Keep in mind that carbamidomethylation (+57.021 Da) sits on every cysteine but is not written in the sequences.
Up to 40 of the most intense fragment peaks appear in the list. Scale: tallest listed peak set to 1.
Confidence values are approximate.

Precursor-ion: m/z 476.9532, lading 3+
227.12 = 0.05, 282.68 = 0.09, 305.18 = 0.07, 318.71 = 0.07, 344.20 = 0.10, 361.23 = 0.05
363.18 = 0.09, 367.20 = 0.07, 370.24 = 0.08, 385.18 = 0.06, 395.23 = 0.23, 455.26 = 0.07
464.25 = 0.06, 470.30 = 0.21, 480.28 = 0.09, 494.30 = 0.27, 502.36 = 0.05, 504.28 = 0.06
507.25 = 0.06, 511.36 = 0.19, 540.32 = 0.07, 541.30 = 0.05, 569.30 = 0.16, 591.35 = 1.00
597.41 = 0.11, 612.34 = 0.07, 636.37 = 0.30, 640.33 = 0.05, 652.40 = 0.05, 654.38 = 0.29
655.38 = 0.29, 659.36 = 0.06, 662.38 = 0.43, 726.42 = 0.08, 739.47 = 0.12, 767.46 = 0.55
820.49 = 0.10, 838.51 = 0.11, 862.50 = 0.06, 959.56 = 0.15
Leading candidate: LDKIPSLAPVFTK
Estimated confidence: 0.99
Mods: none
Chemical formula: C68H113N15O18
Mass error: -0.7 ppm
Explained intensity: 63%
Residues the ladder does not order: L1-I4, F11-K13
Peak annotations:
m/z 395.23: y3
m/z 494.30: y4
m/z 591.35: y5
m/z 662.38: y6
m/z 862.50: y8
m/z 480.28: y9++
m/z 470.30: b4
m/z 654.38: b6
m/z 767.46: b7
m/z 838.51: b8
m/z 636.37: b6-H2O
m/z 820.49: b8-H2O
m/z 739.47: a7
m/z 344.20: internal PVF

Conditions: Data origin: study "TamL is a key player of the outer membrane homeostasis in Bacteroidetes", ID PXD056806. Sample organism: Flavobacterium johnsoniae. Sample details: medium: CYE medium. Digestion protease: trypsin. Mass spectrometer: timsTOF Pro.